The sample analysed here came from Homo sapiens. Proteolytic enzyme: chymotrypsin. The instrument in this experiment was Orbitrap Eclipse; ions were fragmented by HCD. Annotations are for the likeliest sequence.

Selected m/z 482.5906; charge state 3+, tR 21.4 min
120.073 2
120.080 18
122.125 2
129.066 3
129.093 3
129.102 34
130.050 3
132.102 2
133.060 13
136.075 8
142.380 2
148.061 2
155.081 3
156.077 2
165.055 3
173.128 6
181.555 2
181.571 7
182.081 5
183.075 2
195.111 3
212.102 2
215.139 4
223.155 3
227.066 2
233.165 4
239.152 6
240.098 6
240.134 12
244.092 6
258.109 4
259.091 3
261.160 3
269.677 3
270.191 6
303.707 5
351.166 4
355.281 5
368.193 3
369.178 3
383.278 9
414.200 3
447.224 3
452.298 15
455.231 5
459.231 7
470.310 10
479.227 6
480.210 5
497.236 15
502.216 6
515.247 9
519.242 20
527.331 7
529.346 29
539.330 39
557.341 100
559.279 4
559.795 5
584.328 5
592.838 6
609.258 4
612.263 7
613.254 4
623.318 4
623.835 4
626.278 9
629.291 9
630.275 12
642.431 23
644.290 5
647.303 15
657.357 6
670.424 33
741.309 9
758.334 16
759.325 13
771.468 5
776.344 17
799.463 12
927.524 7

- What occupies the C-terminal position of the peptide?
  N, asparagine.

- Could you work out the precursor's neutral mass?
  Mass (neutral) 1444.750 Da, computed as (m/z − 1.00728) × 3.

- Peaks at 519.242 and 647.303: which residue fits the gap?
  Difference 128.061, in line with glutamine (Q) (residue mass 128.059).

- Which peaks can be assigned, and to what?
  133.06 is y1, 519.24 is y4, 647.30 is y5, 776.34 is y6, 270.19 is b2, 383.28 is b3, 470.31 is b4, 557.34 is b5, 670.42 is b6, 799.46 is b7, 927.52 is b8, 592.84 is b10^2, 657.36 is b11^2, 244.09 is y2-H2O, 502.22 is y4-NH3, 629.29 is y5-H2O, 630.28 is y5-NH3, 758.33 is y6-H2O, 759.33 is y6-NH3, 452.30 is b4-H2O, 539.33 is b5-H2O, 584.33 is b10-NH3^2, 355.28 is a3, 529.35 is a5, 642.43 is a6, 771.47 is a7, 240.10 is int EQ-H2O, 258.11 is int EQ, 259.09 is int EE, 515.25 is int EQKE

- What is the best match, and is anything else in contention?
  RIISSIEQKEEN
Confidence: 0.99

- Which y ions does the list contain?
  y1, y4, y5 and y6.

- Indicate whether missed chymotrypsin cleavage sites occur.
  Zero.

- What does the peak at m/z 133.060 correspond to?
  The peak at m/z 133.060 is the ion y1, which here means the last residue (N), charge 1+.